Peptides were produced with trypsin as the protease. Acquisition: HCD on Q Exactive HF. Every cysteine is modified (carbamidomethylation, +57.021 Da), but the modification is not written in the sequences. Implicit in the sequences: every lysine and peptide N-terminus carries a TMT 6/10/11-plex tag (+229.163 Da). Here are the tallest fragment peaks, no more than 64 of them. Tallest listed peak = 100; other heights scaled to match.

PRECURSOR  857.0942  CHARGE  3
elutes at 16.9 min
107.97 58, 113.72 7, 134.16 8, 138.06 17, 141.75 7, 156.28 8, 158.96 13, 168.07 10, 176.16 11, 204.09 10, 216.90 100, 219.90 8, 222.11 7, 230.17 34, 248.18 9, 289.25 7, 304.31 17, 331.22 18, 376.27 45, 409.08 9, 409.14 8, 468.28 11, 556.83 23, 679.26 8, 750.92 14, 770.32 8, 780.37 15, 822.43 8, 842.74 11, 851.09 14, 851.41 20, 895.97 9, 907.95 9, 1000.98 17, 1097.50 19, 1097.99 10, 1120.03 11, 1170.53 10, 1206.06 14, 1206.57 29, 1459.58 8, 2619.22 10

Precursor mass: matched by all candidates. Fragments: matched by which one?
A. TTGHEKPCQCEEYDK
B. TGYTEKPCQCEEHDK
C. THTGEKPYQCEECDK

C - THTGEKPYQCEECDK. The number of matched b and y ions is 6 for A, 4 for B and 10 for C.

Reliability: 99%
Peak labels:
376.27  y1
780.37  y4
907.95  y10 2+
1000.98  y12 2+
1120.03  y14 2+
331.22  b1
468.28  b2
556.83  b6 2+
750.92  b9 2+
1097.50  b14 2+
851.09  parent-H2O 3+
851.41  parent-NH3 3+
230.17  cleaved tag